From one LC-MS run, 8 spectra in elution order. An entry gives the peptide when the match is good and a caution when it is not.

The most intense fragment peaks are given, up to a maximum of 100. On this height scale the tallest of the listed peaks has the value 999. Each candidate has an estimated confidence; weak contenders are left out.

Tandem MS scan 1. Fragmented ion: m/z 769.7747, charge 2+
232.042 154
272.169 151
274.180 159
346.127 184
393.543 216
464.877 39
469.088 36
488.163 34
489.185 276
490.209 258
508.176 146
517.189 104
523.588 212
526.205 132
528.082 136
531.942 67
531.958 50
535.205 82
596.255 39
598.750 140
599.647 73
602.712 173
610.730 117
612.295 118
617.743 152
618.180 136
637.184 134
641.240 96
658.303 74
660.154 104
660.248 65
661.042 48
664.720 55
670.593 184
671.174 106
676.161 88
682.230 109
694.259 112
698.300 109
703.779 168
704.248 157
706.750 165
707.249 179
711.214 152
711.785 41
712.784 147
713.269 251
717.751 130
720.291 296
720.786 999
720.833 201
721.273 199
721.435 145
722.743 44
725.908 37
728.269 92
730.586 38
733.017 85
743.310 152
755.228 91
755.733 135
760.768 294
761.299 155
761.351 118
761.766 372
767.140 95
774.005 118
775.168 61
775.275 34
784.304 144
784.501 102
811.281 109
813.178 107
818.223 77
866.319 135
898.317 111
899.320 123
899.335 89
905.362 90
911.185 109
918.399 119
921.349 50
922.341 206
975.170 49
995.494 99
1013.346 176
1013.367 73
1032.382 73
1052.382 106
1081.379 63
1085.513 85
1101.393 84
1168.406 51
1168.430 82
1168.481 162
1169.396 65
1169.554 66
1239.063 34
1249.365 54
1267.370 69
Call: unassigned
Observed mass: 1537.535 Da

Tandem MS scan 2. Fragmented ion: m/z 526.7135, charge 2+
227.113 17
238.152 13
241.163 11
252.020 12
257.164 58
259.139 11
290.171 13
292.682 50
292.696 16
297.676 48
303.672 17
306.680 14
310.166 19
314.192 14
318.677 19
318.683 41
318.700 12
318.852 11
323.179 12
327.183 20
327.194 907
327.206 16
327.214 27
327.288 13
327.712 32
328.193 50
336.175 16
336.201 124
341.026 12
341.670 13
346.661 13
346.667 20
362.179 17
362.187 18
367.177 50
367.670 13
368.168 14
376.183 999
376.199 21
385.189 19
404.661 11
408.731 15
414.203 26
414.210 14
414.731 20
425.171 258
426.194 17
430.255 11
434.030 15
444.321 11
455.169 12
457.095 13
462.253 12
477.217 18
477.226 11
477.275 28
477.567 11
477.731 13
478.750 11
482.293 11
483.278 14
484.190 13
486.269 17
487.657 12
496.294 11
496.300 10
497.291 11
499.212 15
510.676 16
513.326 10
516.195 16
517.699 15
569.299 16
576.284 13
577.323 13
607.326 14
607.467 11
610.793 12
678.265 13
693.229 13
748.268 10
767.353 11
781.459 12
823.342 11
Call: no reliable match
Observed mass: 1051.412 Da

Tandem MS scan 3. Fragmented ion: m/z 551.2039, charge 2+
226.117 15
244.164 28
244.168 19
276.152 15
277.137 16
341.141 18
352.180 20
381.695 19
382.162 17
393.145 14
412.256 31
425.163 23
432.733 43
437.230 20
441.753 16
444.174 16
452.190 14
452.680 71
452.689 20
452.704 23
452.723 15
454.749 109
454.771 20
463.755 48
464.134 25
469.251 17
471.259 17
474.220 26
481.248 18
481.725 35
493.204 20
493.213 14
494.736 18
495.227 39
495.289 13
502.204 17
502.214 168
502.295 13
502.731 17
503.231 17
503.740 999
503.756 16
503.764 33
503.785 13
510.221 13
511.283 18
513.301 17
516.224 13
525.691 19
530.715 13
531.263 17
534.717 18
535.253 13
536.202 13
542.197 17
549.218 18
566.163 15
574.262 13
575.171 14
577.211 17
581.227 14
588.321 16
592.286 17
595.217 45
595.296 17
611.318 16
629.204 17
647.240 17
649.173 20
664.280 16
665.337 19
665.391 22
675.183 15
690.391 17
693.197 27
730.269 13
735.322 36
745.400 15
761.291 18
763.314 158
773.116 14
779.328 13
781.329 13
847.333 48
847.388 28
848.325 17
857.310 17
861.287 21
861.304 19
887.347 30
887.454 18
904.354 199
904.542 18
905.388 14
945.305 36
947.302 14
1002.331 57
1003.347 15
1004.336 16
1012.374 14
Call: no peptide assigned
Observed mass: 1100.393 Da

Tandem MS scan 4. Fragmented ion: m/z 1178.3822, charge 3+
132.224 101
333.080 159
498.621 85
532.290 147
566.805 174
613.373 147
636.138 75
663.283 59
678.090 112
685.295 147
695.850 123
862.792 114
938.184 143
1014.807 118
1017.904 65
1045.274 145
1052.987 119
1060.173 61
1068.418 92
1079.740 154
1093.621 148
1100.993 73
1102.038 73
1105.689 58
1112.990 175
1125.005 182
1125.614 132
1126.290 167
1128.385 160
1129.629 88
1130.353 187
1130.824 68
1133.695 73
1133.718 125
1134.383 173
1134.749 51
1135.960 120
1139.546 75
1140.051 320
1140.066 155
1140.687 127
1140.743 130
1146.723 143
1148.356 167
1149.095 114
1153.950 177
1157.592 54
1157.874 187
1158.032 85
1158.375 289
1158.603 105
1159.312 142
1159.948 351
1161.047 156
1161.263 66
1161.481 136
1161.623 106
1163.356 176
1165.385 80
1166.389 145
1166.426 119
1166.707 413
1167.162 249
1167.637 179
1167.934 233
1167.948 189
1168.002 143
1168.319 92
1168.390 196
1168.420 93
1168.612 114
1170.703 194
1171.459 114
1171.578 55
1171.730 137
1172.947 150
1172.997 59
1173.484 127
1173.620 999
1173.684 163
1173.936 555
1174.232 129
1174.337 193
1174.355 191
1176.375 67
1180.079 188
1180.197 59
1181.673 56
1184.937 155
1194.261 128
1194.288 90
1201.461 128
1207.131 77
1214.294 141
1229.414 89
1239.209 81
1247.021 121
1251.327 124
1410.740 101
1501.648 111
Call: none found
Observed mass: 3532.125 Da

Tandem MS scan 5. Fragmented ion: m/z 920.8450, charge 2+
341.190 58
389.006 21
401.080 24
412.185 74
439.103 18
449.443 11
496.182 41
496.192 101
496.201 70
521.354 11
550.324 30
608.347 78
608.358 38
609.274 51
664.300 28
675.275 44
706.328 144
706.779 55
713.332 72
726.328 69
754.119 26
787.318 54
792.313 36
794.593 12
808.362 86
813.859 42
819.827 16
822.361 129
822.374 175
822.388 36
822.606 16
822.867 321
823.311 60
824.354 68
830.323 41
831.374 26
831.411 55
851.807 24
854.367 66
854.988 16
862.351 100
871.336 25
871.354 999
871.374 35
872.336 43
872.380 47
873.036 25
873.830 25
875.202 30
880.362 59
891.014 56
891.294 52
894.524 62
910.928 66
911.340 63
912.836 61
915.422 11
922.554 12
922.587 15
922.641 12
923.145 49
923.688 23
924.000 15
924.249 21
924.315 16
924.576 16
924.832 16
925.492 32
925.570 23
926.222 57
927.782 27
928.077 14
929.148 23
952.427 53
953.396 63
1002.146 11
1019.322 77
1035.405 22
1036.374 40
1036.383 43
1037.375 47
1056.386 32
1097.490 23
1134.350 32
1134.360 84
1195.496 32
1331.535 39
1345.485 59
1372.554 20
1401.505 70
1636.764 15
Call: unidentified
Observed mass: 1839.675 Da

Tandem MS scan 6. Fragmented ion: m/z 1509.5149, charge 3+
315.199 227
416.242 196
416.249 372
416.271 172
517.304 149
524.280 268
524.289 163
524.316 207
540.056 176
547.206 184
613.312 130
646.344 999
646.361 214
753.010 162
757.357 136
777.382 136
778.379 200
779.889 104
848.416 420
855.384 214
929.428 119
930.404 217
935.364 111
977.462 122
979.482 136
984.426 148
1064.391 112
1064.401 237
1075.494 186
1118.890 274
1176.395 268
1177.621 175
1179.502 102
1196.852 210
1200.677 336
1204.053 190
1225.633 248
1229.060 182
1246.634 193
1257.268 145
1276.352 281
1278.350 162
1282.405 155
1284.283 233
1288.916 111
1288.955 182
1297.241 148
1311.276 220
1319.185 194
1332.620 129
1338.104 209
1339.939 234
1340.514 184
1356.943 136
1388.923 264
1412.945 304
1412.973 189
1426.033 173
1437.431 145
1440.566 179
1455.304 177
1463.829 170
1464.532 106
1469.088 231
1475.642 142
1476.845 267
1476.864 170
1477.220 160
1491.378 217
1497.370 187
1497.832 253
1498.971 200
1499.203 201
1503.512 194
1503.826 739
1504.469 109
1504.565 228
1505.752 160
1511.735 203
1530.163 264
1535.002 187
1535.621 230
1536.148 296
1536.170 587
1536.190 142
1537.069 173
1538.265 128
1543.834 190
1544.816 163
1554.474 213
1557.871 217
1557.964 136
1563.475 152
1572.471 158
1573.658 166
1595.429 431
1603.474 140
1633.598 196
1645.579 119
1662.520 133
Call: none found
Observed mass: 4525.523 Da

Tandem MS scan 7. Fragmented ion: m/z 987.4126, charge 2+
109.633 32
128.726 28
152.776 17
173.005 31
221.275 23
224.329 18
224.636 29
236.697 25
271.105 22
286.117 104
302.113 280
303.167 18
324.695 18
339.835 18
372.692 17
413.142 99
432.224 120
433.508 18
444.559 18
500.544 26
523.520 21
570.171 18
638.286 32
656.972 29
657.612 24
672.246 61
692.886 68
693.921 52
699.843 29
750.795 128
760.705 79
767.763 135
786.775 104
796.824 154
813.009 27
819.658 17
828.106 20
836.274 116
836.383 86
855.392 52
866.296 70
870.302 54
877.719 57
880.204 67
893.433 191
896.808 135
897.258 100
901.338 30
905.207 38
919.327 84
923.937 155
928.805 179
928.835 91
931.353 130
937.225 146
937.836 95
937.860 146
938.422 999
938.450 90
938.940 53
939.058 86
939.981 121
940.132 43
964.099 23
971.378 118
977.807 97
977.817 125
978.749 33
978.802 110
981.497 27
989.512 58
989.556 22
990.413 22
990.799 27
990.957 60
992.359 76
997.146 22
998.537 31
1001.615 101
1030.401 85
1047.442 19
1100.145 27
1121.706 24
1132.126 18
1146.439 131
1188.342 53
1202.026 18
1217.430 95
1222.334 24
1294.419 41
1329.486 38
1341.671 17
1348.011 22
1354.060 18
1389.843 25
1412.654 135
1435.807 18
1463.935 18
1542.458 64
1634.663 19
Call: unassigned
Observed mass: 1972.811 Da

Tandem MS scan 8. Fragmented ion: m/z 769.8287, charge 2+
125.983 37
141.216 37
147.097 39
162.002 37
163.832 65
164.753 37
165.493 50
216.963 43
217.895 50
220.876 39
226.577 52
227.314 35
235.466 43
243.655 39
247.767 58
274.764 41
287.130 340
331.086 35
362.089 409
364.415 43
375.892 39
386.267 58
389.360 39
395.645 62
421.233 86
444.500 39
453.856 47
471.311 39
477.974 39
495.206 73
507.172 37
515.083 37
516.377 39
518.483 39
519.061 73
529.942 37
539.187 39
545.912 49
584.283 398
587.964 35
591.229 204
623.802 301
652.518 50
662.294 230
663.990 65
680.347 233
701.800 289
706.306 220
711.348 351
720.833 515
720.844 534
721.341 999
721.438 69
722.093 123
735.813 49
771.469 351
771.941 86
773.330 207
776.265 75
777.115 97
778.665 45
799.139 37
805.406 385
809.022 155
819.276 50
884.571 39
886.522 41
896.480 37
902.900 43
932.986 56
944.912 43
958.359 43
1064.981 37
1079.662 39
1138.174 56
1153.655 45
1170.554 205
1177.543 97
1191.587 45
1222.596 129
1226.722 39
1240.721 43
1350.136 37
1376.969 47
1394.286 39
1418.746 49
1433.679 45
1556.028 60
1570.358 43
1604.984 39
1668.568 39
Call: no reliable match
Observed mass: 1537.643 Da

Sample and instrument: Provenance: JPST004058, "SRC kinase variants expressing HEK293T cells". Sample: Homo sapiens. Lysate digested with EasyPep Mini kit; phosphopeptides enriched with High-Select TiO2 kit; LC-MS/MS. Recorded for this sample: strain: HEK293T; material: cell lysate; extract: TiO2 phosphopeptide enrichment. Digestion: trypsin.